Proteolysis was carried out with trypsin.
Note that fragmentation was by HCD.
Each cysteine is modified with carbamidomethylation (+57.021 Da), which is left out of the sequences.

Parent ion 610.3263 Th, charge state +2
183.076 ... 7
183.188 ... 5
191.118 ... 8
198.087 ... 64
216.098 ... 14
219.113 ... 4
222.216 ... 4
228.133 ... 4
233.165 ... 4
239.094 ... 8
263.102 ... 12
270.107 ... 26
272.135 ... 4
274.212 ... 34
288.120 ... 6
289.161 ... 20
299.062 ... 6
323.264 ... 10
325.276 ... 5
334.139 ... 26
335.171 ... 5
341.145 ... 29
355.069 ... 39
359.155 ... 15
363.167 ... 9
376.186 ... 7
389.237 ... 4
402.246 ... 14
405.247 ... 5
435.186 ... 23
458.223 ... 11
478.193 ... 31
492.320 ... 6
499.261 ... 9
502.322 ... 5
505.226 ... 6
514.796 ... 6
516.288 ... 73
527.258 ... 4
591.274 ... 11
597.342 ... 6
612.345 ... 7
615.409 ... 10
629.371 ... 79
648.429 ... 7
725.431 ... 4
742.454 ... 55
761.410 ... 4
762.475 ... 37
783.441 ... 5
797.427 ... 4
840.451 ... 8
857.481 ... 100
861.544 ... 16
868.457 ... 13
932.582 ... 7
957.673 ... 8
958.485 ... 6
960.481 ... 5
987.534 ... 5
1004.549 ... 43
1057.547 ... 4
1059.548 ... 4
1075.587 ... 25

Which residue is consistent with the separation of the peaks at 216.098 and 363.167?
The gap is 147.069, which matches phenylalanine (F), residue mass 147.068.

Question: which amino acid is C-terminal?
Residue: arginine (R).

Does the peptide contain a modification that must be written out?
Yes: carbamylation on the N-terminus.

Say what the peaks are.
289.161 y2, 402.246 y3, 516.288 y4, 629.371 y5, 742.454 y6, 857.481 y7, 1004.549 y8, 1075.587 y9, 216.098 b2, 363.167 b3, 478.193 b4, 591.274 b5, 272.135 y2-NH3, 499.261 y4-NH3, 612.345 y5-NH3, 725.431 y6-NH3, 840.451 y7-NH3, 198.087 b2-H2O, 335.171 a3, 191.118 internal AF-CO, 219.113 internal AF, 228.133 internal LN, 263.102 internal FD, 334.139 internal AFD, 376.186 internal FDL

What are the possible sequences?
[+43.0058]-TAFDLLNLNR
Assignment confidence: 99%

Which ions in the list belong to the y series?
y2, y3, y4, y5, y6, y7, y8 and y9.